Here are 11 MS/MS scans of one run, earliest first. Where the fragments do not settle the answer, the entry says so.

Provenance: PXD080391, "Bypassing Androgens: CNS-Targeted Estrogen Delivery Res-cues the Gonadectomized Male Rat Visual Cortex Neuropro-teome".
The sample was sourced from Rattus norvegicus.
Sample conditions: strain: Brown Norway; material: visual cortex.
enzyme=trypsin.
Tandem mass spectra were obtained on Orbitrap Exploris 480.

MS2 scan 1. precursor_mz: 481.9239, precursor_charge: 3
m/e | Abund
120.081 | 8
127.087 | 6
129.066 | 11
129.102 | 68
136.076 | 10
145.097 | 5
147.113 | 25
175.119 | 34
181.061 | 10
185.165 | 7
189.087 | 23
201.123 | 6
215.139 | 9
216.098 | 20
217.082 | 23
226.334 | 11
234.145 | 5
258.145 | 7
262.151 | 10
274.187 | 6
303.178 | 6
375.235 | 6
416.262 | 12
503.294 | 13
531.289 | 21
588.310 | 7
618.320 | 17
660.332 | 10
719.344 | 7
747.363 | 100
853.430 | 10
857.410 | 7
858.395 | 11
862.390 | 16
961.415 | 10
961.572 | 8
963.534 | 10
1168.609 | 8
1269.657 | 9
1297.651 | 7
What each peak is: 147.11 -> y1 +K, 1168.61 -> b9, 1297.65 -> b10 +E, 129.10 -> y1-H2O, 258.15 -> y2-H2O, 1269.66 -> a10
Ranking:
- QIRDIQREEEK	about even

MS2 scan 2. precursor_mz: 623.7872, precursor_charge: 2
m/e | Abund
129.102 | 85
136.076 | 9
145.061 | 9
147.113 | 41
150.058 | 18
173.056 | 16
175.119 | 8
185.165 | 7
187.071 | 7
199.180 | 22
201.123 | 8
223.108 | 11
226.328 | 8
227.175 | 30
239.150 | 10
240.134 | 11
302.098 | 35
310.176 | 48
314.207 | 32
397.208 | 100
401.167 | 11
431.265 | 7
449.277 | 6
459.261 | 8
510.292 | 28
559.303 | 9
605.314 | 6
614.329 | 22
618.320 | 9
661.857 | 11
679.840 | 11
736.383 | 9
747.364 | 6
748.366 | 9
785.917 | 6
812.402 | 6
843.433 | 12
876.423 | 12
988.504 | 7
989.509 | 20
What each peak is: 175.12 -> y1 +R, 618.32 -> y6, 843.43 -> y8 +PQ
Ranking:
- SSDNPQGLSEGR	highly likely
Modified residues: none
Calculated mass: 1245.5586 Da
Species: Rattus norvegicus

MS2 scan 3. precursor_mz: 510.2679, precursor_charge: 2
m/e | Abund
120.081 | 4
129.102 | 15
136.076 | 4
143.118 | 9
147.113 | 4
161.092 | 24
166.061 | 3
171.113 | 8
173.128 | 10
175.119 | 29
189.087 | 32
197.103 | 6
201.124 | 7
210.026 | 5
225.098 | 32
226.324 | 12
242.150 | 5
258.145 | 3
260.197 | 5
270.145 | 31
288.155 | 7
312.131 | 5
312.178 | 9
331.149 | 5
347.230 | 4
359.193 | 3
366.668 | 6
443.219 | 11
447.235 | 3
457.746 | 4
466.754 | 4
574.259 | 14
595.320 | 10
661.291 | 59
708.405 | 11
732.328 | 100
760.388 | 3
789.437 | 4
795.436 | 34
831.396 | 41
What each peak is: 175.12 -> y1 +R, 595.32 -> y5, 708.41 -> y6 +I, 795.44 -> y7 +S, 466.75 -> y8 2+ +H, 225.10 -> b2 +SH, 312.13 -> b3 +S, 732.33 -> b7, 366.67 -> b7 2+, 457.75 -> y8-H2O 2+, 197.10 -> a2, 143.12 -> internal-IG-CO, 171.11 -> internal-IG, 173.13 -> internal-SI-CO, 201.12 -> internal-SI, 258.15 -> internal-SIG, 136.08 -> imm. Y
Ranking:
- SHSIGYSIR	almost certain
Modified residues: none
Calculated mass: 1018.5196 Da
Species: Rattus norvegicus
Likely interfering peptide: STVASMMHR [z=2] - 189.09 -> b2, 288.16 -> b3, 312.18 -> y2, 359.19 -> b4, 443.22 -> y3, 574.26 -> y4, 661.29 -> y5, 831.40 -> y7

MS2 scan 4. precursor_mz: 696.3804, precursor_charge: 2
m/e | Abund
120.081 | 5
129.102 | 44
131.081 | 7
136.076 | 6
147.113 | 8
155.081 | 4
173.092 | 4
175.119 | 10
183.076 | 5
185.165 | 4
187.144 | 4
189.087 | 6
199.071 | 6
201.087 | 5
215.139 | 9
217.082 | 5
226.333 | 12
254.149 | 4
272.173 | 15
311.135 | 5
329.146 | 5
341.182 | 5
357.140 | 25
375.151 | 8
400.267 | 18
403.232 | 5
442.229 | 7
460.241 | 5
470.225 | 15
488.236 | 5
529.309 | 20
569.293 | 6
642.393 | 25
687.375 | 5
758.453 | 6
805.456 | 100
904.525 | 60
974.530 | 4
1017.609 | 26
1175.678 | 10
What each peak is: 175.12 -> y1 +R, 272.17 -> y2 +P, 400.27 -> y3 +K, 529.31 -> y4 +E, 642.39 -> y5 +I, 805.46 -> y6 +Y, 403.23 -> y6 2+, 904.53 -> y7 +V, 1017.61 -> y8 +L, 1175.68 -> y10 +GT, 217.08 -> b2 +ES, 375.15 -> b4 +GT, 488.24 -> b5 +L, 199.07 -> b2-H2O, 357.14 -> b4-H2O, 470.23 -> b5-H2O, 569.29 -> b6-H2O, 189.09 -> a2, 460.24 -> a5, 687.38 -> precursor-H2O 2+, 187.14 -> internal-TL-CO, 215.14 -> internal-TL, 136.08 -> imm. Y
Ranking:
- ESGTLVYIEKPR	almost certain
Modified residues: none
Calculated mass: 1390.7456 Da

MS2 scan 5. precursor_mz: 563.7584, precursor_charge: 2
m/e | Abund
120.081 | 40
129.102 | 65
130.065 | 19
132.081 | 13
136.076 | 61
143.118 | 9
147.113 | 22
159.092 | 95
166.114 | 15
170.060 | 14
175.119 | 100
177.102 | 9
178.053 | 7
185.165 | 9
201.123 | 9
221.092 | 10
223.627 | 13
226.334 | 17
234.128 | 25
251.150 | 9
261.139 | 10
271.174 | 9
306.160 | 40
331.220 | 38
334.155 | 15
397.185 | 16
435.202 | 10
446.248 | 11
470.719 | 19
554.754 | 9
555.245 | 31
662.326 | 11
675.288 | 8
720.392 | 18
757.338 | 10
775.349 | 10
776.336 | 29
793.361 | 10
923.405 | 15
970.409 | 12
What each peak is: 175.12 -> y1 +R, 331.22 -> y2 +R, 446.25 -> y3 +D, 793.36 -> y6 +TMD, 397.19 -> y6 2+, 470.72 -> y7 2+ +F, 334.16 -> b2 +WF, 435.20 -> b3 +T, 675.29 -> y5-NH3, 775.35 -> y6-H2O, 776.34 -> y6-NH3, 923.41 -> y7-NH3, 306.16 -> a2, 554.75 -> precursor-H2O 2+, 555.25 -> precursor-NH3 2+, 120.08 -> imm. F, 159.09 -> imm. W
Ranking:
- WFTMDDRR	almost certain
Modified residues: none
Calculated mass: 1125.5026 Da

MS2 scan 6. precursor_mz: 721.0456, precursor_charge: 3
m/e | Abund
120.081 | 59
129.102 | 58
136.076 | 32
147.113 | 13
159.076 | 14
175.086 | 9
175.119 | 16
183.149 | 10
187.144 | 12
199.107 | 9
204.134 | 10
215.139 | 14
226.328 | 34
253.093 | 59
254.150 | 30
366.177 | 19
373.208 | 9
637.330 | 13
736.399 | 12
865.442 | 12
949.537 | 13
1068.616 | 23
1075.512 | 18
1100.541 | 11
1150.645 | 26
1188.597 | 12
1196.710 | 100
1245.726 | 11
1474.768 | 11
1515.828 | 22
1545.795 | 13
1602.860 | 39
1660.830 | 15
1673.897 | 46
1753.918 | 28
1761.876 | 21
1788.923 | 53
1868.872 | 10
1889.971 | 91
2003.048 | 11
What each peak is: 147.11 -> y1 +K, 1196.71 -> y10, 1515.83 -> y13 +GFD, 1602.86 -> y14 +S, 1673.90 -> y15 +A, 1788.92 -> y16 +D, 1889.97 -> y17 +T, 2003.05 -> y18 +I, 159.08 -> b2 +GT, 373.21 -> b4 +IT, 129.10 -> y1-H2O, 254.15 -> b3-H2O, 187.14 -> internal-TI-CO, 215.14 -> internal-TI, 120.08 -> imm. F
Ranking:
- GTITDASGFDPLRDAEVLRK	highly likely
Modified residues: none
Calculated mass: 2160.1175 Da
Species: Rattus norvegicus

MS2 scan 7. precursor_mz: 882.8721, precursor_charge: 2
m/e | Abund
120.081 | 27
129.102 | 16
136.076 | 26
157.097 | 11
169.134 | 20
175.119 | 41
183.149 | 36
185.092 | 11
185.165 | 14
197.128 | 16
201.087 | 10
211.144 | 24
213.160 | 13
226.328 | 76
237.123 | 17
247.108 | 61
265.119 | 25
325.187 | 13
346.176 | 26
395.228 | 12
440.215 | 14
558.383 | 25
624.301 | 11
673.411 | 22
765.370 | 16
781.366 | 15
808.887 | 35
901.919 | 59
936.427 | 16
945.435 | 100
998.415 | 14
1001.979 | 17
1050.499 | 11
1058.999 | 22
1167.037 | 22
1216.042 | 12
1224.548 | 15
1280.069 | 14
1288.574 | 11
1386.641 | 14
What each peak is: 175.12 -> y1 +R, 781.37 -> y6, 998.42 -> y8 +GC(cam), 120.08 -> imm. F, 136.08 -> imm. Y
Ranking:
- FLDDFEGC(cam)PSMYQR	about even

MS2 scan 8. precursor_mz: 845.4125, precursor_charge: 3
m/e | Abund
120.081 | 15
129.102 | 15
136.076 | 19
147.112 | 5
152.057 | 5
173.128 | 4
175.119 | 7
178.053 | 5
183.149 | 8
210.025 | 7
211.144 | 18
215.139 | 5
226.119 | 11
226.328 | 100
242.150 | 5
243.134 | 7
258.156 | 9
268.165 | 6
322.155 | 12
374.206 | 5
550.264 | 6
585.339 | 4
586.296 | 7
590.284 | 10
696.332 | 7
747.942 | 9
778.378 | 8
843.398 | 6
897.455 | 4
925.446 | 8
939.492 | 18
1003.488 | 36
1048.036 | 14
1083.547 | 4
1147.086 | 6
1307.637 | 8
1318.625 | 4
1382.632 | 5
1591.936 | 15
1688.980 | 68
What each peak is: 175.12 -> y1 +R, 322.16 -> y2 +M(ox), 550.26 -> y4 +LD, 778.38 -> y6 +EV, 1003.49 -> y8 +PQ, 1382.63 -> y11 +YTD, 243.13 -> b2 +IE, 696.33 -> b6, 843.40 -> b7 +F, 258.16 -> y2-CH4SO, 585.34 -> y5-CH4SO, 939.49 -> y8-CH4SO, 1318.63 -> y11-CH4SO, 925.45 -> b8-NH3, 215.14 -> a2, 374.21 -> internal-PLY, 586.30 -> internal-PNQFV, 590.28 -> internal-PLYTD, 120.08 -> imm. F, 136.08 -> imm. Y
Ranking:
- IENPNQFVPLYTDPQEVLDM(ox)R	highly likely
Modified residues: oxidation on M20
Calculated mass: 2533.2159 Da
Species: Rattus norvegicus

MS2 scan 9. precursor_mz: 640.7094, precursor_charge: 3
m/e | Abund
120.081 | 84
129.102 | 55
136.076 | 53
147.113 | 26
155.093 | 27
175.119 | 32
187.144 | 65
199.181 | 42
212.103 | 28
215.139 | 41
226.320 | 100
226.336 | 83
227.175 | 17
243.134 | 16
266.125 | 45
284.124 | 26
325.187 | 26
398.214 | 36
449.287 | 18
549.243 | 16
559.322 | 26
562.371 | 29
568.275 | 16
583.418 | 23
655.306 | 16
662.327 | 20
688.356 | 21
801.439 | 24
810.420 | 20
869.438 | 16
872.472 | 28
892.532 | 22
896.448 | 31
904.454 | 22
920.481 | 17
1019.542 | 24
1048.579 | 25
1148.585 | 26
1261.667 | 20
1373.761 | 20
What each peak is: 147.11 -> y1 +K, 187.14 -> y3 2+ +LI, 583.42 -> y5 +PL, 215.14 -> b2 +TI, 869.44 -> b8, 129.10 -> y1-H2O
Ranking:
- TISPQNIDILQNPLLIK	highly likely
Modified residues: none
Calculated mass: 1919.1092 Da
Likely interfering peptide: HQPADLLEFALQHFTR [z=3] - 175.12 -> y1, 266.13 -> b2, 549.24 -> b5, 662.33 -> b6, 688.36 -> y5, 801.44 -> y6, 872.47 -> y7, 904.45 -> b8, 1019.54 -> y8, 1148.59 -> y9, 1261.67 -> y10

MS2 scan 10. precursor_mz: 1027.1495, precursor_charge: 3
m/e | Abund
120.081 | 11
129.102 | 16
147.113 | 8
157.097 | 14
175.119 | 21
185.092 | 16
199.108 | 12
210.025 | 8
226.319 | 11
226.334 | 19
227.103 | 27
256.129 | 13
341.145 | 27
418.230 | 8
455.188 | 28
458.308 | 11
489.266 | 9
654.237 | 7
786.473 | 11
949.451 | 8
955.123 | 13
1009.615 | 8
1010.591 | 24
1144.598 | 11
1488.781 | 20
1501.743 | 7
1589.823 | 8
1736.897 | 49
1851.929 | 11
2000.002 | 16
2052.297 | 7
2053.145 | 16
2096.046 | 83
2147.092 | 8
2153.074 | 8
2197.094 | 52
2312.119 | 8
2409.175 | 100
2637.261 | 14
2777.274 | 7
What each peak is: 175.12 -> y1 +R, 458.31 -> y4 +AIV, 1488.78 -> y12, 1589.82 -> y13 +T, 1736.90 -> y14 +F, 1851.93 -> y15 +D, 2096.05 -> y17 +PF, 2197.09 -> y18 +T, 2312.12 -> y19 +D, 2409.18 -> y20 +P, 2637.26 -> y22 +NN, 955.12 -> y24 3+ +PE, 654.24 -> b6-NH3, 199.11 -> internal-TP, 227.10 -> internal-PE, 341.15 -> internal-PEN, 455.19 -> internal-PENN, 120.08 -> imm. F
Ranking:
- DTPENNPDTPFDFTPENYERIEAIVR	highly likely
Modified residues: none
Calculated mass: 3078.4207 Da
Species: Rattus norvegicus
Likely interfering peptide: SPASDTYIVFGEAKIEDLSQQAQLAAAEK [z=3] - 147.11 -> y1, 185.09 -> b2, 256.13 -> b3, 418.23 -> y4, 489.27 -> y5, 1144.60 -> y11, 1501.74 -> y14, 2147.09 -> y20

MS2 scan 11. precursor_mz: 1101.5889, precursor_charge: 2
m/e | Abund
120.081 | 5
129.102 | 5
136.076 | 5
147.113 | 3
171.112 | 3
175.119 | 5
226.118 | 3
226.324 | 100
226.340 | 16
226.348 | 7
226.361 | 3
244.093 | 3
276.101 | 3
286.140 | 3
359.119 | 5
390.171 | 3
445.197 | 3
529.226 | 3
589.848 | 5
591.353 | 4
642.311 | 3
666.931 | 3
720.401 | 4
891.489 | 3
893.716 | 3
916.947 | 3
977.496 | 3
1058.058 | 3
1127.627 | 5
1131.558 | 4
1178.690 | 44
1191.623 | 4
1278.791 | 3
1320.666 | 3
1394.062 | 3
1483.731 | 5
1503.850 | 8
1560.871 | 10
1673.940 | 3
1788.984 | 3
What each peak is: 175.12 -> y1 +R, 1178.69 -> y11, 589.85 -> y11 2+, 1503.85 -> y14 +PEV, 1560.87 -> y15 +G, 1788.98 -> y17 +DL, 171.11 -> b2 +AV, 286.14 -> b3 +D, 529.23 -> b5 +QD, 642.31 -> b6 +L, 359.12 -> internal-DQD
Ranking:
- AVDQDLGPEVPPENVLGALLR	highly likely
Modified residues: none
Calculated mass: 2201.1692 Da
Species: Rattus norvegicus